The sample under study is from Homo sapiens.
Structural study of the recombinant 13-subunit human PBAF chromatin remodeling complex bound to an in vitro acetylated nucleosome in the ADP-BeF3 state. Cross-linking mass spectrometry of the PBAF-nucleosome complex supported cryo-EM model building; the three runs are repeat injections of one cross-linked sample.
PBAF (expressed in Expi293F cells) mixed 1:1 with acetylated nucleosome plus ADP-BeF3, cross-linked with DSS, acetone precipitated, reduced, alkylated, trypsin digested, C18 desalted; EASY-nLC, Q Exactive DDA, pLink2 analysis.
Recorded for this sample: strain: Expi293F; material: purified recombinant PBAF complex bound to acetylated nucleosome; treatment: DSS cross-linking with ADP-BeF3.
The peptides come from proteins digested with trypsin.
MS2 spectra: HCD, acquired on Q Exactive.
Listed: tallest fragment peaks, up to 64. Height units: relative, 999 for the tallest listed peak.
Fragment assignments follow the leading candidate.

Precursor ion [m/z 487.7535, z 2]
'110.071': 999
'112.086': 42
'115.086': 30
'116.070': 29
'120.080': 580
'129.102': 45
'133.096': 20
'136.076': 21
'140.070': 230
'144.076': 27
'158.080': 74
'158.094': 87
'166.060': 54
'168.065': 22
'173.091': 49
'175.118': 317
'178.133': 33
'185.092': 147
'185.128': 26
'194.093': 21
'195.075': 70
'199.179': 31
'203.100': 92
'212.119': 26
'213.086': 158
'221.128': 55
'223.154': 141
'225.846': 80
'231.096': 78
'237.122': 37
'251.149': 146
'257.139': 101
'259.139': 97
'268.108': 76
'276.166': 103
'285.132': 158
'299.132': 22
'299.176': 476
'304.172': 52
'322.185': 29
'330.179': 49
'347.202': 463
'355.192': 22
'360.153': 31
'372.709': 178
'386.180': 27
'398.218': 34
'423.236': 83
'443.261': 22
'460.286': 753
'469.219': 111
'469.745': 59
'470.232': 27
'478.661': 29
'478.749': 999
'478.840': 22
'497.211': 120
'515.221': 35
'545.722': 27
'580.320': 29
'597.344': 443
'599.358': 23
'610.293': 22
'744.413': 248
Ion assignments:
175.12	y1 +R
276.17	y2 +T
347.20	y3 +A
460.29	y4 +L
597.34	y5 +H
299.18	y5++
744.41	y6 +F
372.71	y6++
423.24	y7++ +T
231.10	b2 +ET
515.22	b4 +FH
259.14	y2-NH3
330.18	y3-NH3
443.26	y4-NH3
580.32	y5-NH3
213.09	b2-H2O
360.15	b3-H2O
497.21	b4-H2O
610.29	b5-H2O
203.10	a2
478.75	precursor-H2O++
173.09	internal AT
185.13	internal LA
223.15	internal HL-CO
251.15	internal HL
257.14	internal FH-CO
285.13	internal FH
322.19	internal HLA
386.18	internal TFH
398.22	internal FHL
110.07	immonium H
112.09	immonium R-NH3
120.08	immonium F
Candidates:
- ETFHLATR - 99%
Elemental formula: C43H67N13O13
Theoretical neutral mass: 973.4981 Da
Share of listed intensity explained: 82%
Backbone bonds with an ion: 7 of 7
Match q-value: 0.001
From protein: Protein polybromo-1 (PBRM1, Q86U86)
Position in protein: 1003-1010
Protein's organism: Homo sapiens
Neutral mass: 973.492 Da
Residues whose order the peaks leave open: none